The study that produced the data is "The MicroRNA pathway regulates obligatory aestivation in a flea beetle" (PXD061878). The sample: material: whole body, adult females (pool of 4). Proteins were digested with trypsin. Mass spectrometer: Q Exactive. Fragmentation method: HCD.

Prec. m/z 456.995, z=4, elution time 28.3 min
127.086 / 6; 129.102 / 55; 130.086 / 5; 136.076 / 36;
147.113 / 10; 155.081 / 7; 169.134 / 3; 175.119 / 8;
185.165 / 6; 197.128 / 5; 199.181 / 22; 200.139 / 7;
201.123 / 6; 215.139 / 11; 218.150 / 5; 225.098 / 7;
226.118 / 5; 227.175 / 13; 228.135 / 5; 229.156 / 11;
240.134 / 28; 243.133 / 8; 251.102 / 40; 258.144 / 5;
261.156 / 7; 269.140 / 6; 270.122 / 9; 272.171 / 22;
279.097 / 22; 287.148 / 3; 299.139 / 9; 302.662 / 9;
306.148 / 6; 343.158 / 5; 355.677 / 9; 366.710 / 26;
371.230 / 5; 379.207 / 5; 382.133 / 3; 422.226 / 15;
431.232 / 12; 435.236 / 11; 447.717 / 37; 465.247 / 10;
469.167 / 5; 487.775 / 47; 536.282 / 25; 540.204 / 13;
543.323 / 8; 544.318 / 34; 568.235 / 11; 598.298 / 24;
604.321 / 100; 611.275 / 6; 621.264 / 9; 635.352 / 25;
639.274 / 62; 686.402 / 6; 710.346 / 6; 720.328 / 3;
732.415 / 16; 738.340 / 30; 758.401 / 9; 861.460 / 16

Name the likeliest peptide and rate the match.
VSHEDAVILEKPQFGR 0.99

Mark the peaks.
* 175.119 = y1
* 379.207 = y3
* 604.321 = y5
* 302.662 = y5^2+
* 732.415 = y6
* 366.710 = y6^2+
* 861.460 = y7
* 431.232 = y7^2+
* 487.775 = y8^2+
* 544.318 = y9^2+
* 568.235 = b5
* 639.274 = b6
* 738.340 = b7
* 422.226 = y7-H2O^2+
* 621.264 = b6-H2O
* 720.328 = b7-H2O
* 611.275 = a6
* 710.346 = a7
* 199.181 = IL-CO internal
* 215.139 = LE-CO internal
* 225.098 = SH internal
* 226.118 = PQ internal
* 227.175 = IL internal
* 240.134 = EK-H2O internal
* 243.133 = LE internal
* 258.144 = EK internal
* 371.230 = LEK internal
* 382.133 = HED internal
* 469.167 = SHED internal

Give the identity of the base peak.
The signal at m/z 604.321 corresponds to y5, namely the last 5 residues (PQFGR), charge 1+.